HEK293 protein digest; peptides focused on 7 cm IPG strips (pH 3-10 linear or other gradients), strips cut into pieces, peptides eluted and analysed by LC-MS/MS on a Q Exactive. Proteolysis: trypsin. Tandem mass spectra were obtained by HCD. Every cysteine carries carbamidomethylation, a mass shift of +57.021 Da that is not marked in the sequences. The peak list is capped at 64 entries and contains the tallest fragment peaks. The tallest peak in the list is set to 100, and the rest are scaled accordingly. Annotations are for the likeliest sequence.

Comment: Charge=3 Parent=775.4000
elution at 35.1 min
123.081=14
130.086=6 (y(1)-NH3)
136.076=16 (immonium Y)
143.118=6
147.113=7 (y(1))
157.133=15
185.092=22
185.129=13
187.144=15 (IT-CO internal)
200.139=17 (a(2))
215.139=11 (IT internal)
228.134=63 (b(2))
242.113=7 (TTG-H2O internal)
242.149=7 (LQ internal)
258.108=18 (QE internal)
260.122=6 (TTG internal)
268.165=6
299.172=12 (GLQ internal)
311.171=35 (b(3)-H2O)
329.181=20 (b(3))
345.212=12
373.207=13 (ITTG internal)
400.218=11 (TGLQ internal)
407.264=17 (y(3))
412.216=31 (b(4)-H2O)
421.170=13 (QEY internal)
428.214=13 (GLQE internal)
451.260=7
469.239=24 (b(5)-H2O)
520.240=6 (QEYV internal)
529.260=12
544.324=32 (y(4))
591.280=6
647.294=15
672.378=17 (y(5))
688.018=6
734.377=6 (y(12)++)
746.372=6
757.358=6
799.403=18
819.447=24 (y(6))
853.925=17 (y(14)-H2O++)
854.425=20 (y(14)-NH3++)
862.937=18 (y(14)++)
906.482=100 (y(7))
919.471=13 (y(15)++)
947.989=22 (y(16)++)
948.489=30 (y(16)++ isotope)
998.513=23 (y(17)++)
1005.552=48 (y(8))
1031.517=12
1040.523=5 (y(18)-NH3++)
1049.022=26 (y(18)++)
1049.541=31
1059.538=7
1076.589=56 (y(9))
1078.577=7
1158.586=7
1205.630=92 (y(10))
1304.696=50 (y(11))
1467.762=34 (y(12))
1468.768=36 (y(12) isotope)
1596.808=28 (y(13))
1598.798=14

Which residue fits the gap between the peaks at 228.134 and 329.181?
Gap of 101.047 observed, consistent with residue mass 101.048 for threonine (T).

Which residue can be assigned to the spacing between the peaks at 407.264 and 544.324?
The residue mass of histidine (H) is 137.059, which matches the gap of 137.060.

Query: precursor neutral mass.
2323.178 Da, which is the difference m/z − 1.00728 multiplied by 3.

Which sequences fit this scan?
1. (carb)-AITTGLQEYVEAVSFQHFIK (99%)

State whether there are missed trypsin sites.
It has none.